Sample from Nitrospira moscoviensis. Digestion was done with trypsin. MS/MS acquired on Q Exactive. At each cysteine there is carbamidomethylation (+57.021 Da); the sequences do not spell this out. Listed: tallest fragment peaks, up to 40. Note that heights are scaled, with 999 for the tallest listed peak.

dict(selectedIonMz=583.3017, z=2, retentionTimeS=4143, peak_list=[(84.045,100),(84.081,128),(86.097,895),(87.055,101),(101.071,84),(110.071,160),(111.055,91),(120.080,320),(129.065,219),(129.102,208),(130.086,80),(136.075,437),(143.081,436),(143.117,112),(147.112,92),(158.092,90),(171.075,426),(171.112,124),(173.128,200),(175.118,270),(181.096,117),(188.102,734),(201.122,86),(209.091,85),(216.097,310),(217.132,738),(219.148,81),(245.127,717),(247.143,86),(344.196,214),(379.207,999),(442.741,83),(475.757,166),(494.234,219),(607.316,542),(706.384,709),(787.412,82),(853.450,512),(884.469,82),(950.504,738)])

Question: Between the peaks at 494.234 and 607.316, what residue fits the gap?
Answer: The residue matching the gap of 113.082 is leucine or isoleucine (L/I), residue mass 113.084.

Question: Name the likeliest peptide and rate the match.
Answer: NTPFVLDGFR (99%)

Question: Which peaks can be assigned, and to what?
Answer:
ion	m/z
imm. L/I	86.097
a1	87.055
imm. F	120.080
y1-NH3	158.092
y1	175.118
a2	188.102
b2	216.097
internal-PF-CO	217.132
internal-FV-CO	219.148
internal-PF	245.127
internal-FV	247.143
internal-PFV	344.196
y3	379.207
y8^2	475.757
y4	494.234
y5	607.316
y6	706.384
y7	853.450
y8	950.504

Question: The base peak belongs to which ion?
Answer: m/z 379.207 represents y3, namely the last 3 residues (GFR), charge 1+.

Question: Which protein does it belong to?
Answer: TonB-dependent receptor (NITMOv2_1614, A0A0K2GAR6), residues 599 to 608.